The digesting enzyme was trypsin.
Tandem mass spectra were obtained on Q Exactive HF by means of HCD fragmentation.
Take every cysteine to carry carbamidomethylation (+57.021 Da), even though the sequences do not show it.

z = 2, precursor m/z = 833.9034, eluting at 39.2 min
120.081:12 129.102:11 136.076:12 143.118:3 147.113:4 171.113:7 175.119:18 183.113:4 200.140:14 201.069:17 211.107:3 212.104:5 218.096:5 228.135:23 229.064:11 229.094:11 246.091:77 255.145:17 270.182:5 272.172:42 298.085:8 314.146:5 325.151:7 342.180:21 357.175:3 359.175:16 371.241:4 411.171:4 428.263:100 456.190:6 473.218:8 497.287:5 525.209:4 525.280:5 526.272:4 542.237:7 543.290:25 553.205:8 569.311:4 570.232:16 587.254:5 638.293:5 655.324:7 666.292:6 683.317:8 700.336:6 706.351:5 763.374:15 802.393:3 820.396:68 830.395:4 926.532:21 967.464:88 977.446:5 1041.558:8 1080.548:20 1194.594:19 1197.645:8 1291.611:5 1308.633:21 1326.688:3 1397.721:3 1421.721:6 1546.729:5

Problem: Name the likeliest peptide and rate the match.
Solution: MNLNNLFGGYN(+0.98)GVPR
Reliability: firm, 99%

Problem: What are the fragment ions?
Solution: 120.08 F immonium | 136.08 Y immonium | 175.12 y1 | 200.14 int NL-28 | 218.10 a2 | 228.14 int NL | 229.06 b2-17 | 229.09 int NN | 246.09 b2 | 255.15 y2-17 | 272.17 y2 | 342.18 int NLN | 359.18 b3 | 371.24 y3 | 428.26 y4 | 456.19 b4-17 | 473.22 b4 | 543.29 y5 | 570.23 b5-17 | 683.32 b6-17 | 706.35 y6 | 763.37 y7 | 820.40 y8 | 830.40 b7-17 | 967.46 y9 | 1080.55 y10 | 1194.59 y11 | 1291.61 y12-17 | 1308.63 y12 | 1421.72 y13

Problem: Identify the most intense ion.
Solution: m/z: 428.263 | Ion: y4 | Description: the last 4 residues (GVPR), charge 1+

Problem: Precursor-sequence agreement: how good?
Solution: The mass error is -0.6 ppm, as the calculated m/z is 833.9039.